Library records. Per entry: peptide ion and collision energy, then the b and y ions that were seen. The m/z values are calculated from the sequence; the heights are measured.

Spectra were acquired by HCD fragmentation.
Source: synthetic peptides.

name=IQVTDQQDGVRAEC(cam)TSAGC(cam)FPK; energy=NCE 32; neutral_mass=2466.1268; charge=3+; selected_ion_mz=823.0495
MZ	relative abundance	Ion
147.113	181	y1
242.150	999	b2
244.166	783	y2
341.218	144	b3
391.234	196	y3
551.265	151	y4
679.323	115	y6
766.355	126	y7
770.356	426	y14 2+
813.410	97	b7
827.869	136	y15 2+
867.403	115	y8
891.898	153	y16 2+
955.928	489	y17 2+
1013.441	328	y18 2+
1027.434	114	y9
1063.965	654	y19 2+
1113.499	771	y20 2+
1177.529	108	y21 2+

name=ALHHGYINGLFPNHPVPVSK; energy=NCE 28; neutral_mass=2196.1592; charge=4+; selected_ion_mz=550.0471
MZ	relative abundance	Ion
147.113	390	y1
185.128	142	b2
234.145	262	y2
313.697	59	y6 2+
322.187	42	b3
340.169	233	b6 2+
382.227	72	y7 2+
396.711	234	b7 2+
430.266	487	y4
453.733	305	b8 2+
459.246	130	b4
482.243	312	b9 2+
487.775	779	y9 2+
516.268	379	b5
538.785	51	b10 2+
561.307	999	y15 3+
561.309	999	y10 2+
617.851	73	y11 2+
626.387	610	y6
646.362	461	y12 2+
679.331	766	b6
703.383	588	y13 2+
709.381	69	y19 3+
763.446	112	y7
792.415	184	b7
963.480	221	b9
974.542	416	y9
1076.564	56	b10
1121.610	68	y10

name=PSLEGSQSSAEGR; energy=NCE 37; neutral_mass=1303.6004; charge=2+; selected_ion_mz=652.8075
MZ	relative abundance	Ion
175.119	159	y1
185.092	605	b2
232.140	297	y2
298.176	154	b3
361.183	46	y3
427.219	105	b4
432.220	74	y4
519.252	141	y5
606.284	286	y6
734.343	218	y7
821.375	203	y8
873.395	91	b9
878.396	999	y9
1007.439	637	y10
1120.523	319	y11
1207.555	495	y12

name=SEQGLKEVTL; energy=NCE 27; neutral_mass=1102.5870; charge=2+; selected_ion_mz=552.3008
MZ	relative abundance	Ion
132.102	540	y1
217.082	550	b2
233.150	999	y2
332.218	16	y3
345.140	155	b3
386.695	40	b7 2+
402.162	128	b4
436.230	38	b8 2+
444.263	174	y8 2+
461.261	17	y4
486.753	196	b9 2+
508.785	11	y9 2+
515.246	184	b5
589.356	234	y5
643.341	47	b6
702.440	90	y6
759.461	520	y7
772.384	372	b7
871.452	870	b8
887.520	241	y8
972.500	390	b9

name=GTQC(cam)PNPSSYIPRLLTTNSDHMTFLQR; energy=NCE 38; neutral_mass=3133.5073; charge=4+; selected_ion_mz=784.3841
MZ	relative abundance	Ion
159.076	173	b2
175.119	599	y1
287.135	288	b3
303.178	128	y2
416.262	135	y3
447.166	210	b4
466.742	290	y7 2+
563.330	204	y4
644.004	50	y16 3+
664.378	692	y5
782.383	52	y13 2+
794.074	110	y20 3+
795.418	634	y6
826.425	558	y21 3+
932.477	945	y7
965.502	445	y16 2+
1022.044	162	y17 2+
1047.504	125	y8
1103.576	148	y18 2+
1134.536	144	y9
1147.092	207	y19 2+
1190.608	317	y20 2+
1239.134	999	y21 2+
1296.155	122	y22 2+
1344.682	67	y23 2+
1349.627	96	y11

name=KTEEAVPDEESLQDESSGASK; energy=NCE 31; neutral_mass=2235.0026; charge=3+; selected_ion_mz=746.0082
MZ	relative abundance	Ion
147.113	405	y1
225.121	121	y5 2+
234.145	410	y2
362.203	159	y4
449.235	250	y5
536.267	372	y6
665.310	399	y7
728.844	173	b13 2+
780.337	999	y8
908.396	623	y9
1021.480	463	y10
1215.538	396	b11

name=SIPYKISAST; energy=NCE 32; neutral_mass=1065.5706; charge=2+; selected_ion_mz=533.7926
MZ	relative abundance	Ion
120.066	333	y1
201.123	177	b2
207.098	153	y2
395.229	25	b7 2+
433.735	999	y8 2+
589.334	77	b5
606.346	163	y6
769.409	255	y7
866.462	462	y8

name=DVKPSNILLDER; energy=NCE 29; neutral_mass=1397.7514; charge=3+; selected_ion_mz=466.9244
MZ	relative abundance	Ion
175.119	150	y1
215.103	51	b2
266.640	37	y4 2+
304.162	959	y2
321.166	29	b6 2+
323.182	15	y5 2+
343.198	12	b3
419.188	366	y3
527.282	30	b5
532.273	999	y4
592.835	59	y10 2+
641.325	710	b6
645.357	663	y5
754.409	467	b7
758.441	46	y6
867.493	45	b8
1056.568	13	y9

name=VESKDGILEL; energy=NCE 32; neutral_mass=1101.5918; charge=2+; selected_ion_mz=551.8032
MZ	relative abundance	Ion
132.102	790	y1
229.118	774	b2
261.145	193	y2
316.150	45	b3
365.193	31	b7 2+
374.229	85	y3
421.735	32	b8 2+
444.245	84	b4
486.256	36	b9 2+
502.269	49	y9 2+
559.272	193	b5
616.294	144	b6
729.378	999	b7
787.456	82	y7
842.462	567	b8
874.488	952	y8
971.504	237	b9
1003.531	318	y9